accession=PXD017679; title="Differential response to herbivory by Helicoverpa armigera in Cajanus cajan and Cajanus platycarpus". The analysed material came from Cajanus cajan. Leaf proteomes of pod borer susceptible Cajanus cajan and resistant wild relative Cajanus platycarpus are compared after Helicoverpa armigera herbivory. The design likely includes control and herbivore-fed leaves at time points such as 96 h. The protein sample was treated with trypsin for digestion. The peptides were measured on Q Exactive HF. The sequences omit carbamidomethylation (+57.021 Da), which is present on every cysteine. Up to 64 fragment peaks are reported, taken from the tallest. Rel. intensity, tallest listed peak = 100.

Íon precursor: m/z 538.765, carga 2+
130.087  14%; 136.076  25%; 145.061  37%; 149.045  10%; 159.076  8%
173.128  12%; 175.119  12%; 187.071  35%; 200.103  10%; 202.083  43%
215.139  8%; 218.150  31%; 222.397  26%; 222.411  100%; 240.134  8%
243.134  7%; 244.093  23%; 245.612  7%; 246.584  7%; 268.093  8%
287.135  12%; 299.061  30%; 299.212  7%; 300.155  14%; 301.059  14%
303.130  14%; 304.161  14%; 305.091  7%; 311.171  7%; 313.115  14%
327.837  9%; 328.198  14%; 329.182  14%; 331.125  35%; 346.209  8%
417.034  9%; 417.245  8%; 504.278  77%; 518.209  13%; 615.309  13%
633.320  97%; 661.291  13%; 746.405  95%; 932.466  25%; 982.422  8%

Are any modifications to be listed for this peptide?
No modification to report.

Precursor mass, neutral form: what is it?
Take the m/z, subtract 1.00728, multiply what remains by 2, and you get 1075.515 Da.

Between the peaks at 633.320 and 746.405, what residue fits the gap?
Measured gap 113.085 versus residue mass 113.084: a match to leucine or isoleucine (L/I).

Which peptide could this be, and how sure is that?
SGGELESAQAK
P(correct): 99%

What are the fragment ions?
218.150: y2
346.209: y3
417.245: y4
504.278: y5
633.320: y6
746.405: y7
932.466: y9
145.061: b2
202.083: b3
331.125: b4
130.087: y1-17
328.198: y3-18
329.182: y3-17
615.309: y6-18
313.115: b4-18
303.130: a4
159.076: SA internal
187.071: GE internal
200.103: AQ internal
215.139: EL-28 internal
243.134: EL internal
244.093: GGE internal
287.135: SAQ internal
300.155: GEL internal